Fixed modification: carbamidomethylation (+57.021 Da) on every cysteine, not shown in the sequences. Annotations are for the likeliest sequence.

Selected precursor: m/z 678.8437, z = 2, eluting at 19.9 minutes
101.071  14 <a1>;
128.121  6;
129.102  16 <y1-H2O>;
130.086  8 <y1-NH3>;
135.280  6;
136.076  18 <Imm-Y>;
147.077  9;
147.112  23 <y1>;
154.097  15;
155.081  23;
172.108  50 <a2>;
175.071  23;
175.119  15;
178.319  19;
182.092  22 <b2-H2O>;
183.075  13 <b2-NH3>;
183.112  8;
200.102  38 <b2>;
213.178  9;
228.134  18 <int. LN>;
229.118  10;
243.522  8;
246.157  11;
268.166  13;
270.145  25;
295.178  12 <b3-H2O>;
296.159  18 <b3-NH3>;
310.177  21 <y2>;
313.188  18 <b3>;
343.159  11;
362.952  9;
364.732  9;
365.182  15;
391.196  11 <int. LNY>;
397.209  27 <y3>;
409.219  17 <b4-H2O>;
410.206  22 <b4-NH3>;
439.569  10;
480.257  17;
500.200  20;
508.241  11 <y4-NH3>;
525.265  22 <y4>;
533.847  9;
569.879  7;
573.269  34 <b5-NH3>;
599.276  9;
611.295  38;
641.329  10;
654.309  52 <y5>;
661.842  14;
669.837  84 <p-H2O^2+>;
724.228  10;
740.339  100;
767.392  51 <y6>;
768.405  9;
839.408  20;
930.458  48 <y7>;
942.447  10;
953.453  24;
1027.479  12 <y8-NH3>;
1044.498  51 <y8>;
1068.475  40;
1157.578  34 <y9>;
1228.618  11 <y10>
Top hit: QALNYLEQSYK (confidence 0.99)
Mods: none; Chemical formula: C61H93N15O20; Calculated mass: 1355.6721 Da; Intensity explained: 57%; Observed mass: 1355.673 Da; Order not shown by the fragments: none
Apparently also in the isolation window: SSLDNVEMAYAR (2+, m/z 678.32): b2 175.071, y1 175.119, y2 246.157, y4 480.257, y5 611.295, y6 740.339, y7 839.408, y8 953.453, y9 1068.475

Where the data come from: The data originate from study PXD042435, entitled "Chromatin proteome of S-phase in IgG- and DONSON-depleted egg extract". The sample was prepared from Xenopus laevis. Sample conditions: material: egg extract replicating chromatin; fraction: band 07. Cleavage enzyme: trypsin. Analysis was carried out on Orbitrap Fusion Lumos.